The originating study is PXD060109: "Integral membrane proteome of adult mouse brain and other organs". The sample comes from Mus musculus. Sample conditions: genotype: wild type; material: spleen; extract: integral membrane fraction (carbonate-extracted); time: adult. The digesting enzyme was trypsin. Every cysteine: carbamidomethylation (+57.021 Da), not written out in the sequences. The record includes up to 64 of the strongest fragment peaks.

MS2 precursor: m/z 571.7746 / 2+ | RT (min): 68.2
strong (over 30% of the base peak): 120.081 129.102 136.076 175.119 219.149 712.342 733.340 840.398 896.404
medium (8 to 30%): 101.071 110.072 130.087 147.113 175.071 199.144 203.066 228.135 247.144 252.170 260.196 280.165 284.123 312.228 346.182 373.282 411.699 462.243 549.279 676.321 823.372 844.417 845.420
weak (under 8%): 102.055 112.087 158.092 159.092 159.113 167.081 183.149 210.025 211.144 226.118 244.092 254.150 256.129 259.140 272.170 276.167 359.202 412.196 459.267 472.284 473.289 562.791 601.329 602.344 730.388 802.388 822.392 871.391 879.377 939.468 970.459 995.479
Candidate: FVYGGCLGNR, near certain
PTMs: only the fixed ones | Elemental formula: C50H75N15O14S | Monoisotopic mass: 1141.5339 Da | Precursor error: +0.7 ppm | Bond coverage: 7 of 9 | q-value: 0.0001 | Protein's organism: Mus musculus | Precursor neutral mass: 1141.535 Da
Peak labels:
112.09	immonium R-NH3
120.08	immonium F
136.08	immonium Y
158.09	y1-NH3
175.12	y1
219.15	a2
247.14	b2
346.18	y3
459.27	y4
676.32	y6
733.34	y7
879.38	y8-NH3
896.40	y8
995.48	y9